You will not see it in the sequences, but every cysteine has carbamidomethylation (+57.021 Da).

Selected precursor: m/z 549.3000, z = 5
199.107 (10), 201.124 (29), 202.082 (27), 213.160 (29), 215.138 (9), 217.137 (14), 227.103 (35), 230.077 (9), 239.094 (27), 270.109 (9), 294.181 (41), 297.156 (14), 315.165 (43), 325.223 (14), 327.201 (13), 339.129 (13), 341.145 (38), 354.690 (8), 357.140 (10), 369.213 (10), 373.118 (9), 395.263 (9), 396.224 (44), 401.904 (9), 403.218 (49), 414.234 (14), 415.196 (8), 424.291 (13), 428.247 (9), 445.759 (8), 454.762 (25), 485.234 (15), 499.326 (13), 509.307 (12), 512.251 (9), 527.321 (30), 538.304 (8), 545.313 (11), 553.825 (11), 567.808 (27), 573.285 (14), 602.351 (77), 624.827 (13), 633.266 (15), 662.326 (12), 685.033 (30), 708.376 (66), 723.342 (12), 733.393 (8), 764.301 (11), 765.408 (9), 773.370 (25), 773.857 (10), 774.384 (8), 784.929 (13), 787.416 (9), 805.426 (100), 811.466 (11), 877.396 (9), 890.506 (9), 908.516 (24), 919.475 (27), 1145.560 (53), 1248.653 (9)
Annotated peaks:
294.181 → y2
708.376 → y6
354.690 → y6(2+)
805.426 → y7
403.218 → y7(2+)
919.475 → y8
1145.560 → y10
573.285 → y10(2+)
784.929 → y14(2+)
685.033 → y19(3+)
213.160 → b2
327.201 → b3
414.234 → b4
527.321 → b5
297.156 → y5-H2O(2+)
787.416 → y7-H2O
396.224 → b4-H2O
509.307 → b5-H2O
499.326 → a5
199.107 → internal PE-CO
201.124 → internal SL
202.082 → internal NS
227.103 → internal PE
270.109 → internal PDG
315.165 → internal NSL
325.223 → internal KPV
341.145 → internal PEN
357.140 → internal PDGS
424.291 → internal PVKV
485.234 → internal PDGSK
512.251 → internal PPSMV
Top hit: LVNSLYPDGSKPVKVPENPPSMVFK
Probability correct: 90%
Theoretical neutral mass: 2741.4462 Da; Error: +6.3 ppm; Explained intensity: 64%; Source protein: Transgelin (TAGLN, Q01995); Protein positions: 65-89; Observed mass: 2741.464 Da; Order not shown by the fragments: L1-V2, P7-K11, P12-V15, P16-E17, P20-V23, F24-K25

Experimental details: The material is from Homo sapiens. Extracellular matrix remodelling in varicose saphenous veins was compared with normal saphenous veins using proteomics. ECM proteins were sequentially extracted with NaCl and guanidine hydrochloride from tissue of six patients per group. The sample: material: saphenous vein tissue; clinical group: varicose vein; extract: 0.5 M NaCl extract. Enzymatic digestion was performed using trypsin. For these spectra the fragmentation method was HCD.